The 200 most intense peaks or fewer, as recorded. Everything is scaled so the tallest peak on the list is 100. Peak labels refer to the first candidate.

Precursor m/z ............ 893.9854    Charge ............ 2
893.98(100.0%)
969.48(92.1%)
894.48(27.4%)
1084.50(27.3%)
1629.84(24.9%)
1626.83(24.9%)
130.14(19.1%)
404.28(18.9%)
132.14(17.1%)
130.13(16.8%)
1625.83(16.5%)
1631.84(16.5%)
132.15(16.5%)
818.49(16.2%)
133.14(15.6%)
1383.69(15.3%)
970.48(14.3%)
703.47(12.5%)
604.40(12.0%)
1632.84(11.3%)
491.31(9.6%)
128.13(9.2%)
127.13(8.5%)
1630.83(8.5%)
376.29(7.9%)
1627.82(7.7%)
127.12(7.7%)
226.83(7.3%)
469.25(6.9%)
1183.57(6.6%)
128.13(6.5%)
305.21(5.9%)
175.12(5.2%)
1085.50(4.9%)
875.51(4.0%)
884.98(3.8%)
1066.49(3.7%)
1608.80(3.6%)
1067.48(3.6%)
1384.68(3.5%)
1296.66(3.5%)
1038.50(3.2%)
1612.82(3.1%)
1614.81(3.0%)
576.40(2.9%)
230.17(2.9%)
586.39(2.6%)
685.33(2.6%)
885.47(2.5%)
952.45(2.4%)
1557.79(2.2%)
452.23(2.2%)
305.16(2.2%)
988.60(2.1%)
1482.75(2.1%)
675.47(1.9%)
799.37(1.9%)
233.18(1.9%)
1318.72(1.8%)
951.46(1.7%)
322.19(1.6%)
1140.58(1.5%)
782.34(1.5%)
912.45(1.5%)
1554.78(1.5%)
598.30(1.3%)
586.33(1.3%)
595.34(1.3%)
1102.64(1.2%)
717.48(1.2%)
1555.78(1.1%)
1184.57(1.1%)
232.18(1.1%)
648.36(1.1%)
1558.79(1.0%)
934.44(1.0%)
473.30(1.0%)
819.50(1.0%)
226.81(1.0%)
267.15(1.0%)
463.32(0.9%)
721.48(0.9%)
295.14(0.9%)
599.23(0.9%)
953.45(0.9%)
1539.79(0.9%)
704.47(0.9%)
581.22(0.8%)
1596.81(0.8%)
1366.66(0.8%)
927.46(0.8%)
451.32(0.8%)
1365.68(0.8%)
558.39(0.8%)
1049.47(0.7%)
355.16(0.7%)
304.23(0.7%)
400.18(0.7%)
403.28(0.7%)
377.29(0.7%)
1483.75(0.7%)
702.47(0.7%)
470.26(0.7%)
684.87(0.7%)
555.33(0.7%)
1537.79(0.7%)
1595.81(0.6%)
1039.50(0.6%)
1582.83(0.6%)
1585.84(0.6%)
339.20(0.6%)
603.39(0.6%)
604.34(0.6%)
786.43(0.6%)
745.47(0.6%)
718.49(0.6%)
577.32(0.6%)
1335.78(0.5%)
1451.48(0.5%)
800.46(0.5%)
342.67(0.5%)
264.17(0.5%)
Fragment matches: 893.98: parent 2+; 969.48: y8; 894.48: parent 2+ isotope; 1084.50: y9; 130.14: reporter ion; 404.28: b1; 132.14: reporter ion; 130.13: reporter ion; 132.15: reporter ion; 818.49: b5; 133.14: reporter ion; 1383.69: y12; 970.48: y8 isotope; 703.47: b4; 604.40: b3; 491.31: b2; 128.13: reporter ion; 127.13: reporter ion; 376.29: a1; 127.12: reporter ion; 469.25: y3; 1183.57: y10; 128.13: reporter ion; 305.21: whole tag; 175.12: y1; 1085.50: y9 isotope; 875.51: b6; 884.98: parent-H2O 2+; 1066.49: y9-H2O; 1067.48: y9-NH3; 1384.68: y12 isotope; 1296.66: y11; 576.40: a3; 586.39: b3-H2O; 685.33: y5; 885.47: parent-H2O 2+ isotope; 952.45: y8-NH3; 452.23: y3-NH3; 305.16: y2-NH3; 988.60: b7; 675.47: a4; 799.37: y6; 1318.72: b10; 951.46: y8-H2O; 322.19: y2; 782.34: y6-NH3; 912.45: y7; 598.30: y4; 1102.64: b8; 1184.57: y10 isotope; 473.30: b2-H2O; 819.50: b5 isotope; 267.15: int FF-CO; 463.32: a2; 295.14: int FF; 953.45: y8-NH3 isotope; 704.47: b4 isotope; 1596.81: b12-NH3 isotope; 1366.66: y12-NH3; 1365.68: y12-H2O; 400.18: int N[Deamidated]GLN; 377.29: a1 isotope; 470.26: y3 isotope; 1595.81: b12-NH3
Best hit: [TMTpro]-VSLVN[Deamidated]GLNSEFFR (prob. 0.99)
Mods: a TMTpro tag on the N-terminus and deamidation on N5; Chemical formula: C75[13C]7H128N18[15N]2O24; Calculated mass: 1785.9586 Da; Precursor error: -1.3 ppm; Matched intensity: 77%; Bond coverage: 12 of 12; Source protein: Porin (Bd0574, Q6MQA4); Species: Bdellovibrio bacteriovorus; Residues whose order the peaks leave open: none

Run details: Protein cleavage by trypsin. Recorded on Orbitrap Fusion Lumos.